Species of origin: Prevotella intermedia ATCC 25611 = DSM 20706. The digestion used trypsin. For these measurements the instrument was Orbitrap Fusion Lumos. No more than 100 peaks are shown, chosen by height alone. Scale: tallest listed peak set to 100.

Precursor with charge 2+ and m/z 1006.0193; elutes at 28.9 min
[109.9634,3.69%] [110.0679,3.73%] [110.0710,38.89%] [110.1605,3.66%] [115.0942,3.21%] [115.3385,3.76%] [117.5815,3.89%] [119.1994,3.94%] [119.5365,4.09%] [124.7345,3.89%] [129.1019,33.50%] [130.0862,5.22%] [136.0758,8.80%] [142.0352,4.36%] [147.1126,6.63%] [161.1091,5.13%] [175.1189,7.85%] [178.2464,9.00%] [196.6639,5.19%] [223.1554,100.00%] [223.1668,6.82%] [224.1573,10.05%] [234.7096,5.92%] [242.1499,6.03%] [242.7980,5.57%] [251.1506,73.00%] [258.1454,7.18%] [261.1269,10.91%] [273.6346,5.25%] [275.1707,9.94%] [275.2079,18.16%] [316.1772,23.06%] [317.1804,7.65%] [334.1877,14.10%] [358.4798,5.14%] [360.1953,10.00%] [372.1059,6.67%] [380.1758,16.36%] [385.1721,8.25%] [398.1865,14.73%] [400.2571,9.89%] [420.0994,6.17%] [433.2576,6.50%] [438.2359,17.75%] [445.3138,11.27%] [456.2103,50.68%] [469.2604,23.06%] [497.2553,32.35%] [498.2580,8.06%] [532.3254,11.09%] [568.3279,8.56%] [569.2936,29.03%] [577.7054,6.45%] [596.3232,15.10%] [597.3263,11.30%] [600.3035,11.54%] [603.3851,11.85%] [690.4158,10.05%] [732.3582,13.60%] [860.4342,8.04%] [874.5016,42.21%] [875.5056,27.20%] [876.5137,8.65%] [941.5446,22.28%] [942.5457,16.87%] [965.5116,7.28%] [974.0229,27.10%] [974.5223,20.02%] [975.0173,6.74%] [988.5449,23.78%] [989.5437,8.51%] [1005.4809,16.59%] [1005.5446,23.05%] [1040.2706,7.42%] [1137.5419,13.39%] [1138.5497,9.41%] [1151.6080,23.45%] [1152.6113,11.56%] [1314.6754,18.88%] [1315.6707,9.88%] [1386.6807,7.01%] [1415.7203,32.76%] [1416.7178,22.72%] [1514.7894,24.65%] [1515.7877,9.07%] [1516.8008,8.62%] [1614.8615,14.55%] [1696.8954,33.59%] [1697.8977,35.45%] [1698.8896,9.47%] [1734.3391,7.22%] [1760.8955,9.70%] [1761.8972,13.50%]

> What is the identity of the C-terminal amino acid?
K = lysine.

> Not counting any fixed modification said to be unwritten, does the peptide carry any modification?
Yes, the following: oxidation on M3.

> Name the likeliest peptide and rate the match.
HIM(ox)VVTYYNPSSGTGIKK - secure, 99%

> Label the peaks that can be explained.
{"223.1554": "a2", "251.1506": "b2", "874.5016": "y9", "110.0710": "imm(H)", "1697.8977": "y16-CH4SO iso1", "1696.8954": "y16-CH4SO", "129.1019": "y1-H2O", "1415.7203": "y13", "497.2553": "b4", "875.5056": "y9 iso1", "974.0229": "precursor-CH4SO²⁺", "1514.7894": "y14", "988.5449": "y10", "1151.6080": "y11", "469.2604": "a4", "1416.7178": "y13 iso1", "974.5223": "precursor-CH4SO²⁺ iso1", "1314.6754": "y12", "275.2079": "y2", "380.1758": "b3-H2O", "596.3232": "b5", "398.1865": "b3", "334.1877": "b3-CH4SO", "1761.8972": "y16 iso1", "1137.5419": "b9", "603.3851": "y6", "1152.6113": "y11 iso1", "597.3263": "b5 iso1", "445.3138": "y4", "532.3254": "b5-CH4SO", "261.1269": "internal-IM(ox)", "224.1573": "a2 iso1", "690.4158": "y7", "360.1953": "internal-IM(ox)V", "400.2571": "internal-TGIK", "1315.6707": "y12 iso1", "1760.8955": "y16", "1698.8896": "y16-CH4SO iso2", "1138.5497": "b9 iso1", "1515.7877": "y14 iso1", "136.0758": "imm(Y)", "876.5137": "y9 iso2", "1516.8008": "y14 iso2", "568.3279": "a5", "989.5437": "y10 iso1", "498.2580": "b4 iso1", "860.4342": "b7", "975.0173": "precursor-CH4SO²⁺ iso2", "147.1126": "y1", "433.2576": "b4-CH4SO", "130.0862": "y1-NH3"}

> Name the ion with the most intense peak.
The peak at m/z 223.1554 is a2: the first 2 residues (HI), charge 1+, minus CO.

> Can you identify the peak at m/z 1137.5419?
m/z 1137.5419 represents b9, namely the first 9 residues (HIMVVTYYN), charge 1+.

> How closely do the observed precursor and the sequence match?
Error in ppm: -0.2 (calculated m/z 1006.0195).